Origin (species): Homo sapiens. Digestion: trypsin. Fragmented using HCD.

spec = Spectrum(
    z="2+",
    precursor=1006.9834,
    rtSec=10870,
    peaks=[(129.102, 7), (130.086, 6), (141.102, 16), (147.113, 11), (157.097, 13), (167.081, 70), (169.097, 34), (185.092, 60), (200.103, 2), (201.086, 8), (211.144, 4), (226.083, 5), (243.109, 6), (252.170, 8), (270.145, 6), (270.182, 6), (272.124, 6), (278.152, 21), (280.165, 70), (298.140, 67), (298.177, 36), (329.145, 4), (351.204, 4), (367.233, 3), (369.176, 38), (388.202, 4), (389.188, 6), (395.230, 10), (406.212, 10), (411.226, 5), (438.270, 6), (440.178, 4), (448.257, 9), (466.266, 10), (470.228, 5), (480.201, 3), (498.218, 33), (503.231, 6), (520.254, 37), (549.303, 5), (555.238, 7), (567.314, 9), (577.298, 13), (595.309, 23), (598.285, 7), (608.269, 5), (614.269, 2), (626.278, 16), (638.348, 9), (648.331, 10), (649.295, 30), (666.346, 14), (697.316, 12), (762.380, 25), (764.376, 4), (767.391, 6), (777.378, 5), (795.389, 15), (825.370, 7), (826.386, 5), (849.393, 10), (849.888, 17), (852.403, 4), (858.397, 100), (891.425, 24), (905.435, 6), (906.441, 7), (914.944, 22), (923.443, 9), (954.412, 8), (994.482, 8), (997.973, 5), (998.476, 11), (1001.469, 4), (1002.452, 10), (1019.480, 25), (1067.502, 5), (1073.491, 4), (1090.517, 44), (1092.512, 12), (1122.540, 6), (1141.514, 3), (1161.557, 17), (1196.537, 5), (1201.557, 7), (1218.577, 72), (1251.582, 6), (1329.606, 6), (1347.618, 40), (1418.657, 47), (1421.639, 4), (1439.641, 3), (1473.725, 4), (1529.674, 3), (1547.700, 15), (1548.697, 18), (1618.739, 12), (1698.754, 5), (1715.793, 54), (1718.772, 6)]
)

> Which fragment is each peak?
129.102 y1-H2O, 130.086 y1-NH3, 141.102 PA-CO internal, 147.113 y1, 157.097 a2, 167.081 b2-H2O, 169.097 PA internal, 185.092 b2, 200.103 AQ internal, 201.086 AE internal, 211.144 LP internal, 243.109 NQ internal, 270.182 a3, 272.124 AEA internal, 278.152 y2, 280.165 b3-H2O, 298.140 PAE internal, 298.177 b3, 329.145 AQE internal, 367.233 a4, 369.176 PAEA internal, 388.202 y3-H2O, 389.188 y3-NH3, 395.230 b4, 406.212 y3, 411.226 LPAE internal, 438.270 a5, 448.257 b5-H2O, 466.266 b5, 498.218 PAEAE internal, 503.231 y4-NH3, 520.254 y4, 555.238 PAEAEG internal, 567.314 a6, 577.298 b6-H2O, 595.309 b6, 638.348 a7, 648.331 b7-H2O, 649.295 y5, 666.346 b7, 762.380 y6, 767.391 a8, 777.378 b8-H2O, 795.389 b8, 849.393 y16-H2O²⁺, 849.888 y16-NH3²⁺, 852.403 b9, 858.397 y16²⁺, 891.425 y7, 905.435 b10-H2O, 914.944 y17²⁺, 923.443 b10, 994.482 b11, 997.973 p-H2O²⁺, 998.476 p-NH3²⁺, 1001.469 y8-H2O, 1002.452 y8-NH3, 1019.480 y8, 1073.491 y9-NH3, 1090.517 y9, 1122.540 b12, 1161.557 y10, 1201.557 y11-NH3, 1218.577 y11, 1251.582 b13, 1329.606 y12-H2O, 1347.618 y12, 1418.657 y13, 1547.700 y14, 1548.697 y14 13C, 1618.739 y15, 1698.754 y16-NH3, 1715.793 y16, 1718.772 b17-NH3

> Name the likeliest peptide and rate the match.
PSLPAEAEGAAQELENQMK, 0.99

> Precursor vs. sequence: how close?
Calculated m/z: 1006.9833; error: +0.1 ppm.

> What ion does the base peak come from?
m/z 858.397: y16²⁺, the last 16 residues (PAEAEGAAQELENQMK), charge 2+.

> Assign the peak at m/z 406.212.
mz=406.212; ion=y3; description=the last 3 residues (QMK), charge 1+